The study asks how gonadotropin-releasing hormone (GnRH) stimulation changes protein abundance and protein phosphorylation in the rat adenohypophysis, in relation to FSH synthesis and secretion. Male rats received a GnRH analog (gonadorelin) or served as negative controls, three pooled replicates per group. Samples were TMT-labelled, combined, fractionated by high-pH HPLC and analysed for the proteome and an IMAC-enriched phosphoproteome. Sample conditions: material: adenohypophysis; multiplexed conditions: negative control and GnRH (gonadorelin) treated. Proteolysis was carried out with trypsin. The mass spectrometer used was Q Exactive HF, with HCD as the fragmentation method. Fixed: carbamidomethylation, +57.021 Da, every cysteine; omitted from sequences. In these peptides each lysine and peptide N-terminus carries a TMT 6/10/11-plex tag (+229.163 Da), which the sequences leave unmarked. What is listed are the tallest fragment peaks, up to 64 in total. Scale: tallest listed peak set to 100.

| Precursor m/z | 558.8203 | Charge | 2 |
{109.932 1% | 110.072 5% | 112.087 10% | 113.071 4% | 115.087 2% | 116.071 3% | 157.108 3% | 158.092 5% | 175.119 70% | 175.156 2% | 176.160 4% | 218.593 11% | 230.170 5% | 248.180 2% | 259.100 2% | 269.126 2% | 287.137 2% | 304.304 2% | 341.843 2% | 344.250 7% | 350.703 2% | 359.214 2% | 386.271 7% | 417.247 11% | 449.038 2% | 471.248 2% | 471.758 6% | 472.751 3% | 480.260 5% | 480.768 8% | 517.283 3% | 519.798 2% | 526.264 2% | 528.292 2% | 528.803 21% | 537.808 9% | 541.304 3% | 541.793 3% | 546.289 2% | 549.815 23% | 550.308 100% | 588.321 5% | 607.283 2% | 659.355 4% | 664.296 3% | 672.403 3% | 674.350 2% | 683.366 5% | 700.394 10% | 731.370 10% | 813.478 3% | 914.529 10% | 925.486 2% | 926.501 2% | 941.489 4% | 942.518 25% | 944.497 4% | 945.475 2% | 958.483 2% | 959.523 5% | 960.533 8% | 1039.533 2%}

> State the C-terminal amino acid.
Arginine (R)

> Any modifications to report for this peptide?
No, nothing to report.

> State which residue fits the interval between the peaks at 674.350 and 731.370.
Difference 57.020, in line with glycine (G) (residue mass 57.021).

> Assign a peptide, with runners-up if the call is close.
{"RGQELER": "near certain"}

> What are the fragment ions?
ion	m/z
Imm-R-NH3	112.087
y1-H2O	157.108
y1-NH3	158.092
y1	175.119
whole tag	230.170
y2-NH3	287.137
b4 2+	350.703
b1	386.271
y3	417.247
b6 2+	471.758
y4	546.289
parent-H2O 2+	549.815
parent-NH3 2+	550.308
a4	672.403
y5	674.350
b4-NH3	683.366
b4	700.394
y6	731.370
b5	813.478
a6	914.529
b6-NH3	925.486
b6	942.518